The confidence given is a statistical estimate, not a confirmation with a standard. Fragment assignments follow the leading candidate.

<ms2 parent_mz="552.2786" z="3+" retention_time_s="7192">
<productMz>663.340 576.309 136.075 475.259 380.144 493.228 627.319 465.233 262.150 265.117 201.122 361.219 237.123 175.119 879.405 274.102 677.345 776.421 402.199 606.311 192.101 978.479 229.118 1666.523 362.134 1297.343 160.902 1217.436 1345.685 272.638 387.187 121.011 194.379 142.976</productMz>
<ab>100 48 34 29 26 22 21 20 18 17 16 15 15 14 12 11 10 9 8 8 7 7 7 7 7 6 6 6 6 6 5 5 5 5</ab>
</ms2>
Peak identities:
136.075,imm Y
175.119,y1
201.122,int. IS
229.118,int. DL
237.123,a2
262.150,y2
265.117,b2
274.102,int. ASD
361.219,y3
362.134,b3-H2O
380.144,b3
387.187,int. IASD
402.199,int. STNV
465.233,a4
475.259,y4
493.228,b4
576.309,y5
606.311,b5
663.340,y6
677.345,b6
776.421,y7
879.405,b8
978.479,y9
Top candidate: YTDLIASDISTNVSR
Assignment confidence: 0.99
Elemental formula: C70H115N19O27
Calculated mass: 1653.8210 Da
Bond coverage: 12 of 14
Protein match: Uncharacterized protein (NVIE_016740, A0A060HS03)
Position in protein: 809-823
Taxon: Nitrososphaera viennensis
Observed mass: 1653.814 Da
Order not fixed by the main ion series: Y1-T2, S7-D8

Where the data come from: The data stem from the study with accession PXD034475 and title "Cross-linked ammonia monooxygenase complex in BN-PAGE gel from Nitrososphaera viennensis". Sample: Nitrososphaera viennensis EN76. Sample details: strain: EN76; material: membrane protein complex (ammonia monooxygenase band); treatment: DSSO cross-linking; medium: freshwater medium with ammonium chloride and pyruvate, continuous culture; extract: DDM membrane extract, BN-PAGE band 7. Cleavage enzyme: trypsin. Spectra were acquired by HCD fragmentation; the instrument was Q Exactive HF.